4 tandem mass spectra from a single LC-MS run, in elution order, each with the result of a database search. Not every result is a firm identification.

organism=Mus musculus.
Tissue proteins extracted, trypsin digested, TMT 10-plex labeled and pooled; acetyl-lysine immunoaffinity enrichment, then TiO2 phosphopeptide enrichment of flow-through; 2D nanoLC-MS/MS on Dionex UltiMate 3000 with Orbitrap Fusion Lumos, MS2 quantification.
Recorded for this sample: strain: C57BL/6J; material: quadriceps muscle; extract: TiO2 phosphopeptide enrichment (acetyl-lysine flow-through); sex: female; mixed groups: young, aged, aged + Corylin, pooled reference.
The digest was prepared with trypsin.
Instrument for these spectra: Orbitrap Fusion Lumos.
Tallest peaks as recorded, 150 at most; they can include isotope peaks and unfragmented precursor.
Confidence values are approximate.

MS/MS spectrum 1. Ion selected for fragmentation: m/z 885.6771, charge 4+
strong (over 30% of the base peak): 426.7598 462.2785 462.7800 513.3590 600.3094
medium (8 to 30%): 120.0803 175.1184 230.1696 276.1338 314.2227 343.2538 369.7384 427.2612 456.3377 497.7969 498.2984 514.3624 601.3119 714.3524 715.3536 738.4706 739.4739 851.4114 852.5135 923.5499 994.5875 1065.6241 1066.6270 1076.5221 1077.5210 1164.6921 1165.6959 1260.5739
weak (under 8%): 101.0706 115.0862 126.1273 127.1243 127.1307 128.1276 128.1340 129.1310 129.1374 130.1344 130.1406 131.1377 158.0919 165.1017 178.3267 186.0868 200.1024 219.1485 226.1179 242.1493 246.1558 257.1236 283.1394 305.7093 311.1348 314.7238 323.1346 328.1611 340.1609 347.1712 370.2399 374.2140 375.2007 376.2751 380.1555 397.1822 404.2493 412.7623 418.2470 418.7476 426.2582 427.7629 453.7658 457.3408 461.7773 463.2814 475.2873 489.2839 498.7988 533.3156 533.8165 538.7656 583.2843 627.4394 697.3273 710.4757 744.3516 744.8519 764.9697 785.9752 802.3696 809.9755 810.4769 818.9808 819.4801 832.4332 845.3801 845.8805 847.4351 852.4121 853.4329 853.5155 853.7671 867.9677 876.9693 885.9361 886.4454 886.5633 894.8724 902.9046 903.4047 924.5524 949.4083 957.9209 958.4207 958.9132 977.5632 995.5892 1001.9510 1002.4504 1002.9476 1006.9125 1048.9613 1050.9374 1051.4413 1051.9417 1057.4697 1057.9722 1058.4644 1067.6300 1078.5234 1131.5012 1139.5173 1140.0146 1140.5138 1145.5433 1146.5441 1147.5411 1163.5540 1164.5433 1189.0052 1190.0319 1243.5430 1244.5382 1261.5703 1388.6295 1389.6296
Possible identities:
1. (+229.16)-LLGPQNAAAVFQAQNSDVQDS(+79.97)PQHNPEQAR: 95%
2. (+229.16)-LLGPQNAAAVFQAQNS(+79.97)DVQDSPQHNPEQAR: 5%
The peaks do not settle the modification site.
Modifications: a TMT 6/10/11-plex tag on the N-terminus and phosphorylation on S21; Matched intensity: 53%; Bond coverage: 17 of 29; Protein: Myotilin (Myot, Q9JIF9); Location: 188-217
Fragment matches for the first candidate: imm. Q (101.07) | imm. F (120.08) | reporter (126.13) | reporter (127.12) | reporter (127.13) | reporter (128.13) | reporter (128.13) | reporter (129.13) | reporter (129.14) | reporter (130.13) | reporter (130.14) | reporter (131.14) | y1-NH3 (158.09) | y1 (175.12) | int. NA (186.09) | int. QA (200.10) | int. PQ (226.12) | intact tag (230.17) | int. AAV (242.15) | y2 (246.16) | int. NAA (257.12) | int. FQ (276.13) | int. GPQ (283.14) | int. QAQ (328.16) | int. PQN (340.16) | b1 (343.25) | int. FQA (347.17) | y3 (374.21) | int. VFQ (375.20) | int. GPQN (397.18) | b2 (456.34) | b2 M+1 (457.34) | b3 (513.36) | b3 M+1 (514.36) | y9(2+) (538.77) | y5-NH3 (583.28) | y5 (600.31) | y5 M+1 (601.31) | y6-NH3 (697.33) | a5 (710.48) | y6 (714.35) | y6 M+1 (715.35) | b5 (738.47) | b5 M+1 (739.47) | y13-H3PO4(2+) (744.35) | y13-H3PO4(2+) M+1 (744.85) | y15-H3PO4(2+) (845.38) | y15-H3PO4(2+) M+1 (845.88) | y7 (851.41) | y7 M+1 (852.41) | b6 (852.51) | b6 M+1 (853.52) | b7 (923.55) | b7 M+1 (924.55) | b8-NH3 (977.56) | b8 (994.59) | b8 M+1 (995.59) | y18-H3PO4(2+) (1001.95) | y18-H3PO4(2+) M+1 (1002.45) | y18-H3PO4(2+) M+2 (1002.95) | y17-NH3(2+) (1006.91) | y18(2+) (1050.94) | y18(2+) M+1 (1051.44) | y18(2+) M+2 (1051.94) | b9 (1065.62) | b9 M+1 (1066.63) | b9 M+2 (1067.63) | y9 (1076.52) | y9 M+1 (1077.52) | y9 M+2 (1078.52) | y20-H3PO4(2+) (1139.52) | y20-H3PO4(2+) M+1 (1140.01) | y20-H3PO4(2+) M+2 (1140.51) | y10-H3PO4 (1145.54) | y10-H3PO4 M+1 (1146.54) | y10-H3PO4 M+2 (1147.54) | b10 (1164.69) | b10 M+1 (1165.70) | y11-H3PO4 (1260.57) | y11-H3PO4 M+1 (1261.57) | y12-H3PO4 (1388.63) | y12-H3PO4 M+1 (1389.63)

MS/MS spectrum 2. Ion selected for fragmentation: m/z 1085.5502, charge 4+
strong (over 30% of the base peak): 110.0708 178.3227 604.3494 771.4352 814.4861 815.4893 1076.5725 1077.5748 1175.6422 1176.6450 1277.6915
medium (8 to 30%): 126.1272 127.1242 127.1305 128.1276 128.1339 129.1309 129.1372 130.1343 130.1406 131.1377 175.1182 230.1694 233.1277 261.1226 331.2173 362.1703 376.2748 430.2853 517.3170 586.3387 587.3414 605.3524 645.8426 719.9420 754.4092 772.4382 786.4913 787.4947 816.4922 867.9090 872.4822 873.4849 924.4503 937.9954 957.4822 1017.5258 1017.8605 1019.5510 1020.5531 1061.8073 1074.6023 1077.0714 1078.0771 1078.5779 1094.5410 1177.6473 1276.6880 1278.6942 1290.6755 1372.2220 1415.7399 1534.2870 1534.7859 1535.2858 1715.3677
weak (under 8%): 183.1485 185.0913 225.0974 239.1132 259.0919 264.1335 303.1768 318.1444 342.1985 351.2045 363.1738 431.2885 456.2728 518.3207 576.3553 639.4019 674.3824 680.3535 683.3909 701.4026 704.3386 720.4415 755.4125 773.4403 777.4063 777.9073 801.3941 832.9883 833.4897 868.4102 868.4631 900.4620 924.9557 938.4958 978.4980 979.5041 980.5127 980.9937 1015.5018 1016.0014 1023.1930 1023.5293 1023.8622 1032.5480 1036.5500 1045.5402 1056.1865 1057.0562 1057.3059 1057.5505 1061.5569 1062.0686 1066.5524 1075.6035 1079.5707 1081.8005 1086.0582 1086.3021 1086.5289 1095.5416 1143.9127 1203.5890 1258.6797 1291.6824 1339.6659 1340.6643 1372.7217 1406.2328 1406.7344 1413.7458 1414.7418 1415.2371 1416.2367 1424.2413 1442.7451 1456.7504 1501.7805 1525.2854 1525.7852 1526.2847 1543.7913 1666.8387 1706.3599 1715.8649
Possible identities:
1. (+229.16)-TVSSPIPYT(+79.97)PSPSSSRPISPGLSYASHTVGFTPPTSLTR: 30%
2. (+229.16)-TVSSPIPYTPS(+79.97)PSSSRPISPGLSYASHTVGFTPPTSLTR: 20%
3. (+229.16)-TVSSPIPYTPSPSSSRPIS(+79.97)PGLSYASHTVGFTPPTSLTR: 15%
The peaks do not settle the modification site.
Fragment matches for the first candidate: imm. H (110.07) | reporter (126.13) | reporter (127.12) | reporter (127.13) | reporter (128.13) | reporter (128.13) | reporter (129.13) | reporter (129.14) | reporter (130.13) | reporter (130.14) | reporter (131.14) | y1 (175.12) | int. SP (185.09) | int. SH (225.10) | intact tag (230.17) | int. PY-CO (233.13) | int. HT (239.11) | int. PY (261.12) | b1 (331.22) | b2 (430.29) | b2 M+1 (431.29) | b3 (517.32) | b3 M+1 (518.32) | a4 (576.36) | b4-H2O (586.34) | b4-H2O M+1 (587.34) | b4 (604.35) | b4 M+1 (605.35) | y6 (674.38) | b5-H2O (683.39) | b5 (701.40) | y7-NH3 (754.41) | y7-NH3 M+1 (755.41) | y7 (771.44) | y7 M+1 (772.44) | y7 M+2 (773.44) | y15-H2O(2+) (777.41) | y15-H2O(2+) M+1 (777.91) | a6 (786.49) | a6 M+1 (787.49) | b6 (814.49) | b6 M+1 (815.49) | b6 M+2 (816.49) | y8 (872.48) | y8 M+1 (873.48) | y9 (1019.55) | y9 M+1 (1020.55) | b8 (1074.60) | b8 M+1 (1075.60) | y10 (1076.57) | y10 M+1 (1077.57) | y10 M+2 (1078.58) | y11 (1175.64) | y11 M+1 (1176.65) | y11 M+2 (1177.65) | y12-H2O (1258.68) | y12 (1276.69) | y12 M+1 (1277.69) | y12 M+2 (1278.69) | y13 (1413.75) | b26-H3PO4(2+) (1414.74) | b26-H3PO4(2+) M+1 (1415.24) | b26-H3PO4(2+) M+2 (1415.74) | b26-H3PO4(2+) M+3 (1416.24) | y30-NH3(2+) (1534.29) | y30-NH3(2+) M+1 (1534.79) | y30-NH3(2+) M+2 (1535.29)

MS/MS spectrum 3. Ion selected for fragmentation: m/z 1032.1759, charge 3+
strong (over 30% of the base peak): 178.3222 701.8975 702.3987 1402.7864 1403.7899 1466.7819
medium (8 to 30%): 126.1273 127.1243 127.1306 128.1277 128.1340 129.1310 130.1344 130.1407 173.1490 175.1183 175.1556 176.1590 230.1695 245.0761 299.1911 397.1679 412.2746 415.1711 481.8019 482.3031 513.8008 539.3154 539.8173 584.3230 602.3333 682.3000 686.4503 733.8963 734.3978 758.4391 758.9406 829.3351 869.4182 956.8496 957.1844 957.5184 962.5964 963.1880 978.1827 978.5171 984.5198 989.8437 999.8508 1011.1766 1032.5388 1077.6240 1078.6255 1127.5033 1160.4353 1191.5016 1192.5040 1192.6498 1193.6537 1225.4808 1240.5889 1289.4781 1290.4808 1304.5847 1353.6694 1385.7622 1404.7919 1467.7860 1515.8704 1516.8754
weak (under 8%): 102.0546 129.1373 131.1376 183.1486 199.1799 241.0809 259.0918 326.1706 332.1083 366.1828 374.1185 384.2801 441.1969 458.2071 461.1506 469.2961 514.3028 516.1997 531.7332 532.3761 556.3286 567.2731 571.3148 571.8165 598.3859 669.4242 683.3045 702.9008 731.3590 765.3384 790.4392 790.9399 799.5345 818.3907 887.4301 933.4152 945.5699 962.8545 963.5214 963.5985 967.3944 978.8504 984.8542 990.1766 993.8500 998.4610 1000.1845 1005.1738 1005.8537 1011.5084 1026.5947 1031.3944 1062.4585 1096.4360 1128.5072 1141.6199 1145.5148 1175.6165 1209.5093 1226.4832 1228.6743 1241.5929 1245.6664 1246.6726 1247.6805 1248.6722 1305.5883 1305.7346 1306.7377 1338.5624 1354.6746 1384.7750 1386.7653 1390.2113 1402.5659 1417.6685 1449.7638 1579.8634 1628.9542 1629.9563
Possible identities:
1. (+229.16)-S(+79.97)LGDM(+15.99)SDEELLLPIDDYLAM(+15.99)K(+229.16)R: 99%
Modifications: a TMT 6/10/11-plex tag on the N-terminus, phosphorylation on S1, oxidation on M5, oxidation on M20 and a TMT 6/10/11-plex tag on K21; Matched intensity: 67%; Bond coverage: 13 of 21; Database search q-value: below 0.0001; Protein: Titin (Ttn, A2ASS6); Location: 33875-33896
Fragment matches: imm. E (102.05) | reporter (126.13) | reporter (127.12) | reporter (127.13) | reporter (128.13) | reporter (128.13) | reporter (129.13) | reporter (129.14) | reporter (130.13) | reporter (130.14) | reporter (131.14) | y1 (175.12) | intact tag (230.17) | int. PID (326.17) | int. SDE (332.11) | int. DEE (374.12) | b1 (397.17) | b2-H3PO4 (412.27) | int. PIDD (441.20) | int. SDEE (461.15) | b3-H3PO4 (469.30) | y6-CH4SO(2+) (481.80) | y6-CH4SO(2+) M+1 (482.30) | y6(2+) (513.80) | y6(2+) M+1 (514.30) | y2 (532.38) | y7-CH4SO(2+) (539.32) | y7-CH4SO(2+) M+1 (539.82) | b3 (567.27) | y7(2+) (571.31) | y7(2+) M+1 (571.82) | b4-H3PO4 (584.32) | b4 (682.30) | b4 M+1 (683.30) | y4-CH4SO (686.45) | y10-CH4SO(2+) (701.90) | y10-CH4SO(2+) M+1 (702.40) | y10-CH4SO(2+) M+2 (702.90) | b5-H3PO4 (731.36) | y10(2+) (733.90) | y10(2+) M+1 (734.40) | y11-CH4SO(2+) (758.44) | y11-CH4SO(2+) M+1 (758.94) | b5-CH4SO (765.34) | y11(2+) (790.44) | y11(2+) M+1 (790.94) | y5-CH4SO (799.53) | b6-H3PO4 (818.39) | b5 (829.34) | b7-H3PO4 (933.42) | y6-CH4SO (962.60) | b7-CH4SO (967.39) | y6 (1026.59) | b8-H3PO4 (1062.46) | y7-CH4SO (1077.62) | y7-CH4SO M+1 (1078.63) | b8-CH4SO (1096.44) | y7 (1141.62) | b8 (1160.44) | b9-H3PO4 (1191.50) | b9-H3PO4 M+1 (1192.50) | y8-CH4SO (1192.65) | y8-CH4SO M+1 (1193.65) | b9-CH4SO (1225.48) | b9-CH4SO M+1 (1226.48) | b9 (1289.48) | b9 M+1 (1290.48) | b10-H3PO4 (1304.58) | b10-H3PO4 M+1 (1305.59) | y9-CH4SO (1305.73) | y9-CH4SO M+1 (1306.74) | b10-CH4SO (1338.56) | b10 (1402.57) | y10-CH4SO (1402.79) | y10-CH4SO M+1 (1403.79) | y10-CH4SO M+2 (1404.79) | b11-H3PO4 (1417.67) | y10-NH3 (1449.76) | y10 (1466.78) | y10 M+1 (1467.79) | y11-CH4SO (1515.87) | y11-CH4SO M+1 (1516.88) | y11 (1579.86) | y12-CH4SO (1628.95) | y12-CH4SO M+1 (1629.96)

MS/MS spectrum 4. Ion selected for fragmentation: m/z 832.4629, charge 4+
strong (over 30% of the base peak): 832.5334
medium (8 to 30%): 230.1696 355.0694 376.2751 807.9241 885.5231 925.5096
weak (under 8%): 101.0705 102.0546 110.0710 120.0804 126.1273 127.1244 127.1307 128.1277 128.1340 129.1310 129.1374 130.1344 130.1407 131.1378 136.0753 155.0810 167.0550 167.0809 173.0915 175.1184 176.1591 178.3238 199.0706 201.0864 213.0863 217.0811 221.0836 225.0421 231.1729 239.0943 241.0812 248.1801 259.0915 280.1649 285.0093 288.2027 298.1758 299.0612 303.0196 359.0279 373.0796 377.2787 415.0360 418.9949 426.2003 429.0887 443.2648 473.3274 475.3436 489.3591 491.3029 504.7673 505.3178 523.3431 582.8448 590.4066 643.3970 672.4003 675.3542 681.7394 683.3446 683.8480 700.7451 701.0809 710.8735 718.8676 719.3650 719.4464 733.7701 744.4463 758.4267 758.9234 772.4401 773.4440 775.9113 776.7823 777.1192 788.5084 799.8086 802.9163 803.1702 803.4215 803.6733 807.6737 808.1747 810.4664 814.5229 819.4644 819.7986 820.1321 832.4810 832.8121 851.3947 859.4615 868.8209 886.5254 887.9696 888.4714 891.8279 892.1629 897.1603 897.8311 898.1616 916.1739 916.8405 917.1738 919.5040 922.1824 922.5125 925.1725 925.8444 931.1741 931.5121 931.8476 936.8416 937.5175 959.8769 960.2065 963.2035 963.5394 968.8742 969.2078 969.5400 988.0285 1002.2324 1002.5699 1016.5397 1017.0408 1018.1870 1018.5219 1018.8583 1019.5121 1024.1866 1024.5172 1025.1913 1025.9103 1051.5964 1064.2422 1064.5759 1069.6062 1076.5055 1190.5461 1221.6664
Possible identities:
1. (+229.16)-AITQELPSLLGSIGLGK(+229.16)NPGAPNC(+45.99)DK(+229.16): 90%
Modifications: a TMT 6/10/11-plex tag on the N-terminus, a TMT 6/10/11-plex tag on K17, methylthio (MMTS) blocking on C24 and a TMT 6/10/11-plex tag on K26; Matched intensity: 29%; Bond coverage: 14 of 25; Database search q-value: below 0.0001; Protein: Sarcalumenin (Srl, Q7TQ48); Location: 433-458
Fragment matches: imm. Q (101.07) | imm. E (102.05) | reporter (126.13) | reporter (127.12) | reporter (127.13) | reporter (128.13) | reporter (128.13) | reporter (129.13) | reporter (129.14) | reporter (130.13) | reporter (130.14) | reporter (131.14) | intact tag (230.17) | intact tag M+1 (231.17) | int. LPS-H2O (280.16) | int. LPS (298.18) | y1 (376.28) | y1 M+1 (377.28) | y5(2+) (426.20) | y2 (491.30) | b4 (643.40) | a5 (744.45) | b5 (772.44) | b5 M+1 (773.44) | y11(2+) (802.92) | y5 (851.39) | y12(2+) (859.46) | b6 (885.52) | b6 M+1 (886.53) | y13(2+) (887.97) | y13(2+) M+1 (888.47) | y15(2+) (988.03) | y16(2+) (1016.54) | y16(2+) M+1 (1017.04) | b8-H2O (1051.60) | b8 (1069.61) | y8 (1076.51) | y9 (1190.55) | y20(2+) (1221.67)